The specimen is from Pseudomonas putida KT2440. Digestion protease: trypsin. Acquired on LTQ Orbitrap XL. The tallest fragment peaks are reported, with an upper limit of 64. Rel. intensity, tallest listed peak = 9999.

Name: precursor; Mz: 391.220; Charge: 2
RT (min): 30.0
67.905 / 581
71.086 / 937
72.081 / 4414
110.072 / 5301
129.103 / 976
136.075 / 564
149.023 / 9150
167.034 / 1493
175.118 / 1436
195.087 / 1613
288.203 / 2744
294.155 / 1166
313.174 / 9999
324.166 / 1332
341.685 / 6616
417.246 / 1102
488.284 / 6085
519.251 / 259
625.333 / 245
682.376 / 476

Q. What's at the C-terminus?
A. Arginine (R).

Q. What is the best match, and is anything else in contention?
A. VGHAELR - 0.99

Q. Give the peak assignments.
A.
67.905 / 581 [none]
71.086 / 937 [none]
72.081 / 4414 [Imm-V]
110.072 / 5301 [Imm-H]
129.103 / 976 [a2]
136.075 / 564 [none]
149.023 / 9150 [none]
167.034 / 1493 [none]
175.118 / 1436 [y1]
195.087 / 1613 [internal GH]
288.203 / 2744 [y2]
294.155 / 1166 [b3]
313.174 / 9999 [y5++]
324.166 / 1332 [none]
341.685 / 6616 [y6++]
417.246 / 1102 [y3]
488.284 / 6085 [y4]
519.251 / 259 [none]
625.333 / 245 [y5]
682.376 / 476 [none]

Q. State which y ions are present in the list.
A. y1, y2, y3, y4, y5 and y6.

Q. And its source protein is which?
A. Glyoxalase family protein (PP_3444, Q88HB6), residues 48 to 54.

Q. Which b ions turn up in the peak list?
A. b3.